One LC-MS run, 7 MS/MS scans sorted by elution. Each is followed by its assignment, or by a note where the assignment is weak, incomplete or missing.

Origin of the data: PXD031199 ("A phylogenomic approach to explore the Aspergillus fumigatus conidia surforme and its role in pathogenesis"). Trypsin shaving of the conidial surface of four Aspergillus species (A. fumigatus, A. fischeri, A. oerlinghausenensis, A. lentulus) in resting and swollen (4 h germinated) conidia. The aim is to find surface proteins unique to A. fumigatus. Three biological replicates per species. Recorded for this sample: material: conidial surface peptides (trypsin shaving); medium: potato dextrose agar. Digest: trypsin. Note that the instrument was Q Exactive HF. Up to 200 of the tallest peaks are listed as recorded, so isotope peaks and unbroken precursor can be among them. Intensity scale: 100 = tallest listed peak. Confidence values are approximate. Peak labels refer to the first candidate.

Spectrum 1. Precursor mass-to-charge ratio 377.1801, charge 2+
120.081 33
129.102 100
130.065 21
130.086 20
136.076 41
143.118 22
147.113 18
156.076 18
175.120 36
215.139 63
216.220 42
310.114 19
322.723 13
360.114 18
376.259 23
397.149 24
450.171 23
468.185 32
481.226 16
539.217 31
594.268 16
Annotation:
y(2) 215.139
b(5) 468.185
b(6) 539.217
b(4) 397.149
b(5)-H2O 450.171
b(3) 310.114
Candidates:
* DGHSAAPV: 0.98
Formula: C31H48N10O12

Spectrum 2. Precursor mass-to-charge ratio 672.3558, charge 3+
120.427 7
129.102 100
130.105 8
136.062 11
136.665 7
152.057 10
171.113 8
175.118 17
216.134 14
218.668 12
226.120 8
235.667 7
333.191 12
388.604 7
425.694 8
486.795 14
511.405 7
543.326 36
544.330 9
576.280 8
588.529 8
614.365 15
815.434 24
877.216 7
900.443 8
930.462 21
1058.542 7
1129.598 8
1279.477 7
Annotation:
y(1) 175.118
y(3) 333.191
b(2) 171.113
y(5) 576.280
y(10) 1129.598
Candidates:
* LGGLETDLSANVLRQDGTR: 0.80
* another sequence or form: 0.20

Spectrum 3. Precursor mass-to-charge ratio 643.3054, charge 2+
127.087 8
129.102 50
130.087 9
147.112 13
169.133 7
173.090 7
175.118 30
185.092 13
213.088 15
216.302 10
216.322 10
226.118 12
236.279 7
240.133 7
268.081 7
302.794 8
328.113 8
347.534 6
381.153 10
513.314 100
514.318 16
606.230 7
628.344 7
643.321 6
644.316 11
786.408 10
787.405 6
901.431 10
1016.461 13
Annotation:
y(4) 513.314
y(1) 175.118
y(4) M+1 514.318
PD internal 213.088
y(9) 1016.461
PD-CO internal 185.092
PQ internal 226.118
y(7) 786.408
y(8) 901.431
PDD internal 328.113
b(2) 173.090
y(5) 628.344
y(7) M+1 787.405
Candidates:
* ATPDDGTDPQLR: 0.99
Formula: C52H84N16O22

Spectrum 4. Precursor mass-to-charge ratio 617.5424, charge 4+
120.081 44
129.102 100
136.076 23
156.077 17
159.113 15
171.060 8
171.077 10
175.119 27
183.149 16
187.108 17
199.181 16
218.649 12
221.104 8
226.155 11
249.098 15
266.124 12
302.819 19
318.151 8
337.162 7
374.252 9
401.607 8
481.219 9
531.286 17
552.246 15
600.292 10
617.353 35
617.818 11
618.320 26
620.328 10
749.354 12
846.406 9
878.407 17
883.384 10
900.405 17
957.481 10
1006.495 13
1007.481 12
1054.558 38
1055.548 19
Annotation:
y(10) 1054.558
y(1) 175.119
y(5) 531.286
b(5) 552.246
b(2)-NH3 249.098
b(2) 266.124
y(9) 957.481
b(6)-H2O++ 318.151
b(3) 337.162
Candidates:
* HQATNTSSSSSTSHPESPLSATPR: 0.90
Formula: C99H159N33O41

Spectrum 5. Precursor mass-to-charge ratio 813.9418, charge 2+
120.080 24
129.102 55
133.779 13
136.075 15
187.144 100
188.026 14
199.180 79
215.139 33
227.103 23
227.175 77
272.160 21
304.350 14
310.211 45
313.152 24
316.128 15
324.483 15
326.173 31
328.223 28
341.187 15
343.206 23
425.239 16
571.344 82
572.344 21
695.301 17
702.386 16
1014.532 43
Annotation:
IT-CO internal 187.144
y(5) 571.344
a(2) 199.180
b(2) 227.175
y(1)-H2O 129.102
b(3)-H2O 310.211
y(9) 1014.532
IT internal 215.139
PEV internal 326.173
b(3) 328.223
PNT internal 313.152
PE internal 227.103
TIG internal 272.160
y(5) M+1 572.344
PEVV internal 425.239
y(6) 702.386
Candidates:
* LITIGDPNTMPEVVK: 0.90
Formula: C72H123N17O23S

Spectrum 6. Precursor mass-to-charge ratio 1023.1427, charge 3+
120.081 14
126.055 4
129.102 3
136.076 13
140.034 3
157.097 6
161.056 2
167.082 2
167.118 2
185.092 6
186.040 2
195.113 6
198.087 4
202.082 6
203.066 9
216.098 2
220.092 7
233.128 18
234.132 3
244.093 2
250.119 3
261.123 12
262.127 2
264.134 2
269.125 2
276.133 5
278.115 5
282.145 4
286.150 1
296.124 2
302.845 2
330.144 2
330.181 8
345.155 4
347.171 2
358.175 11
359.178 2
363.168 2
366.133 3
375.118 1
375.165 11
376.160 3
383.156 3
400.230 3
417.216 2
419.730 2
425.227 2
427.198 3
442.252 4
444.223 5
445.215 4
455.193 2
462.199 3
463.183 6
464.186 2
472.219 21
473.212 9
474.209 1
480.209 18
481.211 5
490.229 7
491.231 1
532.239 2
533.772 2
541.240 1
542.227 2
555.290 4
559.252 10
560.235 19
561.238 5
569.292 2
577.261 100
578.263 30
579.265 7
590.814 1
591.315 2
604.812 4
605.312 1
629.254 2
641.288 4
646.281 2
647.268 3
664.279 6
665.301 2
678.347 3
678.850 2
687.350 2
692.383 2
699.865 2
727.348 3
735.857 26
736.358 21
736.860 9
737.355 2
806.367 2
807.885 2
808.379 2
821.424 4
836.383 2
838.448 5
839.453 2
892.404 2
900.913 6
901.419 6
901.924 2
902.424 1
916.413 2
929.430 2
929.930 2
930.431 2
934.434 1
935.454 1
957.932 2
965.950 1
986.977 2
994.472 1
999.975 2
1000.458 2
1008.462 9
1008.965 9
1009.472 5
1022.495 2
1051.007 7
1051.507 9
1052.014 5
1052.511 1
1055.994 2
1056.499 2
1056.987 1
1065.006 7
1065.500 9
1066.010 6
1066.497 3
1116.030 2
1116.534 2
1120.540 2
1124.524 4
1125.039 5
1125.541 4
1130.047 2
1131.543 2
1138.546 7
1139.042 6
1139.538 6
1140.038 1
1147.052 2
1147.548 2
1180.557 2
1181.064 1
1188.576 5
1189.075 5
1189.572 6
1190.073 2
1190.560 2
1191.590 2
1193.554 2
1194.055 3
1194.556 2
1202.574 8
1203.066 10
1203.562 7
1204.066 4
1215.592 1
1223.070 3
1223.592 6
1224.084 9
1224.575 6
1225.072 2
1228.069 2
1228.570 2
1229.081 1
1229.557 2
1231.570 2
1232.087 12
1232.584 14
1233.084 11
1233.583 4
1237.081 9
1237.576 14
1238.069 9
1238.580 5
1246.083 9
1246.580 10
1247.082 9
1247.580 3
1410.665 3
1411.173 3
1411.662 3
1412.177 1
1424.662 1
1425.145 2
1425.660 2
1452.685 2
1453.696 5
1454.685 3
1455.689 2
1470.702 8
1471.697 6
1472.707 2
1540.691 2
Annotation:
y(5) 577.261
y(5) M+1 578.263
b(14)++ 735.857
b(14)++ M+1 736.358
PPYN internal 472.219
y(5)-NH3 560.235
PY-CO internal 233.128
y(4) 480.209
imm(F) 120.081
b(25)-H2O++ M+1 1237.576
imm(Y) 136.076
PY internal 261.123
PYN internal 375.165
PPY internal 358.175
b(24)++ M+1 1203.066
b(25)++ M+1 1246.580
y(5)-H2O 559.252
b(21)++ 1008.462
b(25)-H2O++ M+2 1238.069
b(25)++ M+2 1247.082
b(25)-H2O++ 1237.081
b(25)++ 1246.083
b(21)++ M+1 1008.965
b(14)++ M+2 736.860
b(22)++ M+1 1065.500
y(2)-NH3 203.066
b(14) 1470.702
b(24)++ 1202.574
y(2) 220.092
b(23)++ 1138.546
b(24)++ M+2 1203.562
y(5) M+2 579.265
b(22)++ 1065.006
b(23)++ M+1 1139.042
b(23)++ M+2 1139.538
SP internal 185.092
b(22)++ M+2 1066.010
y(4)-NH3 463.183
PP internal 195.113
y(2)-H2O 202.082
b(18)++ 900.913
b(18)++ M+1 901.419
b(14) M+1 1471.697
SP-CO internal 157.097
b(25)-H2O++ M+3 1238.580
y(4) M+1 481.211
YN internal 278.115
b(14)-NH3 1453.696
FQ internal 276.133
y(5)-NH3 M+1 561.238
b(7) 838.448
b(21)++ M+2 1009.472
b(3) 442.252
FQS-H2O internal 345.155
b(24)++ M+3 1204.066
QS-H2O internal 198.087
SPP internal 282.145
b(7)-NH3 821.424
b(12)++ 604.812
b(25)++ M+3 1247.580
b(14)-NH3++ 727.348
y(3)-NH3 366.133
YN-CO internal 250.119
y(3) 383.156
y(4)-H2O 462.199
PY-CO internal M+1 234.132
b(13)++ 678.347
y(6)-NH3 647.268
b(14)-H2O 1452.685
y(11)-NH3 1193.554
b(3)-NH3 425.227
b(7) M+1 839.453
b(18)++ M+2 901.924
y(11)-NH3 M+1 1194.556
PP-CO internal 167.118
SP-H2O internal 167.082
b(2)-NH3 269.125
SPP-H2O internal 264.134
b(14) M+2 1472.707
PPY internal M+1 359.178
b(7)++ 419.730
b(13)++ M+1 678.850
y(6)-H2O 646.281
b(22)-H2O++ M+1 1056.499
b(6)-NH3 692.383
b(11)++ 569.292
b(18)-NH3++ 892.404
b(12)-NH3 1191.590
y(4)-NH3 M+1 464.186
QS internal 216.098
b(19)++ 929.430
EGG internal 244.093
PY internal M+1 262.127
b(10)++ 533.772
b(19)++ M+2 930.431
FQS internal 363.168
b(11)-NH3 1120.540
b(19)++ M+1 929.930
b(16)++ 807.885
b(22)-H2O++ 1055.994
b(2) 286.150
b(18)++ M+3 902.424
b(28)++ 1424.662
b(12)++ M+1 605.312
b(23)++ M+3 1140.038
Candidates:
* ERRPGIEGGNAAFDSGGEGTGLFQSPPYNS: 0.98
Formula: C131H195N39O47

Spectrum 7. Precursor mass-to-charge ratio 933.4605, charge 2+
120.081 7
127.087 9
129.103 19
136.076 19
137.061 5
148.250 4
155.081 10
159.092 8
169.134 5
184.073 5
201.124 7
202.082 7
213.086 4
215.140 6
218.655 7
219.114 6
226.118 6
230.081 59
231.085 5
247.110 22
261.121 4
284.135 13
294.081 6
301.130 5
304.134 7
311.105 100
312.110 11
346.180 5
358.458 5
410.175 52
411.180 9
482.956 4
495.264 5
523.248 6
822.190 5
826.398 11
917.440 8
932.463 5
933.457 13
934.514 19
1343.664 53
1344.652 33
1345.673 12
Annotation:
b(2) 311.105
y(12) 1343.664
b(3) 410.175
y(2) 247.110
imm(Y) 136.076
parent++ 933.457
b(2) M+1 312.110
GP internal 155.081
b(3) M+1 411.180
GP-CO internal 127.087
y(8) 917.440
IS internal 201.124
y(3) 304.134
b(4) 523.248
TI internal 215.140
a(4) 495.264
Candidates:
* YM[+15.9949]VIPISERQDTIGPM: 0.85
* another sequence or form: 0.15
Formula: C81H132N20O26S2